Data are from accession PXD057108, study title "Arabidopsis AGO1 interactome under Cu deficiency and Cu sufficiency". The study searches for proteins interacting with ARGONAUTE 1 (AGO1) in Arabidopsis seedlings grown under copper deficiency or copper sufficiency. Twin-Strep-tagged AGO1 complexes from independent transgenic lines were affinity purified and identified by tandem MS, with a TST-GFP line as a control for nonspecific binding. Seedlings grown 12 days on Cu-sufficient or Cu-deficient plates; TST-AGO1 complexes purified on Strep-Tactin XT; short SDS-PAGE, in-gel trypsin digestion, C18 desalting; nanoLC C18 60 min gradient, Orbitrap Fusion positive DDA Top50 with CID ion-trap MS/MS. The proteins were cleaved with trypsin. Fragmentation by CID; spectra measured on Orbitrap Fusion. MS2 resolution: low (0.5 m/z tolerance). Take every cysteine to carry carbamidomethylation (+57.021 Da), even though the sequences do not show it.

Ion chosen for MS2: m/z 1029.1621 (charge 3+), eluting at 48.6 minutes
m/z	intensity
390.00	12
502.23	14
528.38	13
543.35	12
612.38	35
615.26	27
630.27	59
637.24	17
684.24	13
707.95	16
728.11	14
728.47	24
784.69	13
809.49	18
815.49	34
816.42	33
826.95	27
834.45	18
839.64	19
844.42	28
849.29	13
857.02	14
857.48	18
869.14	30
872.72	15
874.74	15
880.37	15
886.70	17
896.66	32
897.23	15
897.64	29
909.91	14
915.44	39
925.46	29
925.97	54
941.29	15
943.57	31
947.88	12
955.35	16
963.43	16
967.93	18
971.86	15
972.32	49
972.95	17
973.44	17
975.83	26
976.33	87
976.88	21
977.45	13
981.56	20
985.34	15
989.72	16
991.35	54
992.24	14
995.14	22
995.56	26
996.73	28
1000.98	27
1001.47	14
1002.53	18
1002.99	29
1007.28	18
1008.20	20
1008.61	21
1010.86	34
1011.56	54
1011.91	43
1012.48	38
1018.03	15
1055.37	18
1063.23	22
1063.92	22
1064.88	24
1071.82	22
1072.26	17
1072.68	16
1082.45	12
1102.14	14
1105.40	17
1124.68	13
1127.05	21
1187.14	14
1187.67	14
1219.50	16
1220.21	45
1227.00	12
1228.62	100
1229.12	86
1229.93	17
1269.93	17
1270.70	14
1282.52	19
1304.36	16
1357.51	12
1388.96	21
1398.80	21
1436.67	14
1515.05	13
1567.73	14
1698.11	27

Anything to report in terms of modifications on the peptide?
No, nothing to report.

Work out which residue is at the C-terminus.
K (lysine).

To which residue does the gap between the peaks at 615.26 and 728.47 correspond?
Gap: 113.21 | Match: leucine or isoleucine (L/I) | Residue mass: 113.08

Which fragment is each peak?
502.23 [b5+]; 528.38 [y5+]; 612.38 [b6-H2O+]; 615.26 [y6+]; 630.27 [b6+]; 728.47 [y7+]; 815.49 [y8+]; 844.42 [y18++]; 886.70 [y9+]; 943.57 [y10+]; 972.32 [y20++]; 1008.20 [b19++]; 1055.37 [b10+]; 1072.26 [b21++]; 1228.62 [y25++]; 1398.80 [b13+]

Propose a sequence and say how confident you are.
{"ASQNTQPVDNSQQSVIDSDGAGASISNGPLK": "99%"}

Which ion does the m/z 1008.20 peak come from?
That peak, m/z 1008.20, is b19++: the first 19 residues (ASQNTQPVDNSQQSVIDSD), charge 2+.

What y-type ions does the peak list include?
y5, y6, y7, y8, y9, y10, y18, y20 and y25.